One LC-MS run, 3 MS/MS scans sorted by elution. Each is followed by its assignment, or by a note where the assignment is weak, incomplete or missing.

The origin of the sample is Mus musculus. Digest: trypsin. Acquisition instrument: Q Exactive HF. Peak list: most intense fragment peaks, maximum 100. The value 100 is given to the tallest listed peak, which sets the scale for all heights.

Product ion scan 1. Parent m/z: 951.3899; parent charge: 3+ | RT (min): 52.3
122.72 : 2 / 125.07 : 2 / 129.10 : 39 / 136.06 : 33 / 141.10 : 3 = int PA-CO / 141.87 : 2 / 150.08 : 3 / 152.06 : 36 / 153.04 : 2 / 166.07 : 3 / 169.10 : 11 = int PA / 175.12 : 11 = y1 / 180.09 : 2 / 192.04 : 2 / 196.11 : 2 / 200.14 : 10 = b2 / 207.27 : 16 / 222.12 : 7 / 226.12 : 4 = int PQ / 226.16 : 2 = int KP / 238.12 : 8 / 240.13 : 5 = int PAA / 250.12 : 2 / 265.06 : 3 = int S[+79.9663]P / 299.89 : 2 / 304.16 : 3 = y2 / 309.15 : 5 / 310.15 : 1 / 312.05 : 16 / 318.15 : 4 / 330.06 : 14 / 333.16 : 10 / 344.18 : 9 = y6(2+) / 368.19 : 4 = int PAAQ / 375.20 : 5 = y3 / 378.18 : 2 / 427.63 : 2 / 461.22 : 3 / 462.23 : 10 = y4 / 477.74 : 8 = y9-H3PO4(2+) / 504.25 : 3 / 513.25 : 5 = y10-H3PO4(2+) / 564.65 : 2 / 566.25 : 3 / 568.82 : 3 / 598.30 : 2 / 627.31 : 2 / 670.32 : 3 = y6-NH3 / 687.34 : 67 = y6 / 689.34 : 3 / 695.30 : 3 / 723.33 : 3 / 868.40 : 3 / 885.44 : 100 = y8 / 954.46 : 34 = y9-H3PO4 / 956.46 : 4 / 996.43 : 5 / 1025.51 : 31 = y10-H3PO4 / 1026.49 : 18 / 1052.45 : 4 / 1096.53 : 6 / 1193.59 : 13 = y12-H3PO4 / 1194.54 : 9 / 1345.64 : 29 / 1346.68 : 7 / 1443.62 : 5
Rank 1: AKPAAQS[+79.9663]EEETATS[+79.9663]PAAS[+79.9663]PTPQSAER
Certainty: tentative, 40%
Next best: AKPAAQSEEET[+79.9663]ATS[+79.9663]PAAS[+79.9663]PTPQSAER (speculative, 20%); AKPAAQSEEETAT[+79.9663]S[+79.9663]PAAS[+79.9663]PTPQSAER (speculative, 15%); AKPAAQS[+79.9663]EEETAT[+79.9663]SPAAS[+79.9663]PTPQSAER (speculative, 5%); another sequence or form (speculative, 20%)
Same sequence; the site is what is uncertain.

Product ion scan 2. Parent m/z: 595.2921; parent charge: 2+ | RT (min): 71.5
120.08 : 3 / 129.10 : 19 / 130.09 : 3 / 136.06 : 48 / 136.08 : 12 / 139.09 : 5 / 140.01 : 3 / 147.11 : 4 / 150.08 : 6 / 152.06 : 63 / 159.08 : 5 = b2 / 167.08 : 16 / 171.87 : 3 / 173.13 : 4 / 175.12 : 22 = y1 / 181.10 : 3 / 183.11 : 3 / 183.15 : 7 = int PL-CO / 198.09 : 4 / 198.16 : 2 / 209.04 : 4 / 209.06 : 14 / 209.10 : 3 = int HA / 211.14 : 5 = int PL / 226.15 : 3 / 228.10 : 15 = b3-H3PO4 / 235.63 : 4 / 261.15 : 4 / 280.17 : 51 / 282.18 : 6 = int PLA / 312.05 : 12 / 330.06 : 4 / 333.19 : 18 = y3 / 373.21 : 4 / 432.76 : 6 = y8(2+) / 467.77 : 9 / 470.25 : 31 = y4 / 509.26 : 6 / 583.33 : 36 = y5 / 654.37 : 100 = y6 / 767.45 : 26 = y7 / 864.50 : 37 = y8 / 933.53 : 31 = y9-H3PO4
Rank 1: SAS[+79.9663]PLAIHASR
Certainty: firm, 98%
PTMs: phosphorylation on S3
Elemental formula: C47H81N16O18P
Precursor error: +3.7 ppm
Matched intensity: 53%
Bond coverage: 8 of 10
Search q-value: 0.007
Residues whose order the peaks leave open: S1-A2, A9-S10

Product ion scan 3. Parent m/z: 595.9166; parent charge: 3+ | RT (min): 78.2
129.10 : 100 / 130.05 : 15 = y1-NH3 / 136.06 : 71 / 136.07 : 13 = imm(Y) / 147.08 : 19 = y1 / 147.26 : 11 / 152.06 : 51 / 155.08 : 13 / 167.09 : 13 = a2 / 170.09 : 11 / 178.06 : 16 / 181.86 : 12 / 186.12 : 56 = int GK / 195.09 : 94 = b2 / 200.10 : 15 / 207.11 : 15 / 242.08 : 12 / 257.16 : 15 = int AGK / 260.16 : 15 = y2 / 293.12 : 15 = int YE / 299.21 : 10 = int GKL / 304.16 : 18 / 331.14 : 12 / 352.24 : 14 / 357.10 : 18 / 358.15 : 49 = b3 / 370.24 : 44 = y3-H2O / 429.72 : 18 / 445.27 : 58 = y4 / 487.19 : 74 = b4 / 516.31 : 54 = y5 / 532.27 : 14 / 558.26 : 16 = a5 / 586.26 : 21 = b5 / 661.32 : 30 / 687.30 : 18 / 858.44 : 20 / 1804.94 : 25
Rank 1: GHYEVTGS[+79.9663]DDEAGKLQ
Certainty: good, 90%
Next best: GHYEVT[+79.9663]GSDDEAGKLQ (speculative, 10%)
Same sequence; the site is what is uncertain.
PTMs: phosphorylation on S8
Elemental formula: C71H109N20O32P
Precursor error: +1.4 ppm
Matched intensity: 53%
Bond coverage: 8 of 15
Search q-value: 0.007
Residues whose order the peaks leave open: G1-H2, T6-E11, G13-K14